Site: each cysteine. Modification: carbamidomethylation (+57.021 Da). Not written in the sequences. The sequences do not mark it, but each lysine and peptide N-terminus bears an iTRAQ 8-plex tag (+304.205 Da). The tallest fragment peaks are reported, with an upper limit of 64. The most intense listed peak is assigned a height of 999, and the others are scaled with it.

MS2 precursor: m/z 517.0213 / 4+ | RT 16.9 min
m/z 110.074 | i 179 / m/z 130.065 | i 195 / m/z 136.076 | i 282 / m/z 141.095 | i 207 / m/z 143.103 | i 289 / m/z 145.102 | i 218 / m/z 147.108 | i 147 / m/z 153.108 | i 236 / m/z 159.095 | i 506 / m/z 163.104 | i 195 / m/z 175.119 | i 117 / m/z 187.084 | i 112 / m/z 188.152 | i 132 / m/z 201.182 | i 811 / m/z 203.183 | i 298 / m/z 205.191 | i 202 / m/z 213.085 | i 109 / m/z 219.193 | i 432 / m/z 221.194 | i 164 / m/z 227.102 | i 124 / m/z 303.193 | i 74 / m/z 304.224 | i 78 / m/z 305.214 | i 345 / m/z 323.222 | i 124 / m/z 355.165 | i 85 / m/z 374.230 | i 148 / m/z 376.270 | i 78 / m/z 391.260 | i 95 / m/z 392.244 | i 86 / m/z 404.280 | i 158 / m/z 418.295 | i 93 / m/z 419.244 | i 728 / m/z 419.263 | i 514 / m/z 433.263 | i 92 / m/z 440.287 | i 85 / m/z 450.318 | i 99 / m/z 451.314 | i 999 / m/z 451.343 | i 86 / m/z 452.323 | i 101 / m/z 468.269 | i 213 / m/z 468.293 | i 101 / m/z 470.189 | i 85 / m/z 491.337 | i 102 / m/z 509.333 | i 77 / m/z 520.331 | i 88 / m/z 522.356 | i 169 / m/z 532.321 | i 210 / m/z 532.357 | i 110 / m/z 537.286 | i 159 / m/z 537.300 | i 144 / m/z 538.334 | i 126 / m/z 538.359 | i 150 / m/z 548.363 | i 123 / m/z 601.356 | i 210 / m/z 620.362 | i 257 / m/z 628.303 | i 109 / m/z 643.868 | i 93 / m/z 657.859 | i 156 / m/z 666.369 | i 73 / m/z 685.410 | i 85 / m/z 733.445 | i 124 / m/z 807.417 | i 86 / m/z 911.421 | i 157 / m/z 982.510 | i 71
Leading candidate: YCAPDPEQDFSK
Chance of being right: 98%
Not ruled out: nothing close
Modifications: only the fixed ones
Precursor mass error: +23.1 ppm
Intensity explained: 18%
Cleavages seen: 6 of 11
Fragment matches:
* 451.31 = y1
* 538.36 = y2
* 685.41 = y3
* 468.27 = b1
* 628.30 = b2
* 911.42 = b5
* 520.33 = y2-H2O
* 440.29 = a1
* 136.08 = immonium Y

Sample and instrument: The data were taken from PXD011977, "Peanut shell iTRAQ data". The material is from Arachis hypogaea. The sample: run type: fraction series; material: shell; extract: high-pH reversed-phase peptide fraction; itraq channels: mixed treatment conditions. The sample was digested using trypsin. For these measurements the instrument was TripleTOF 5600.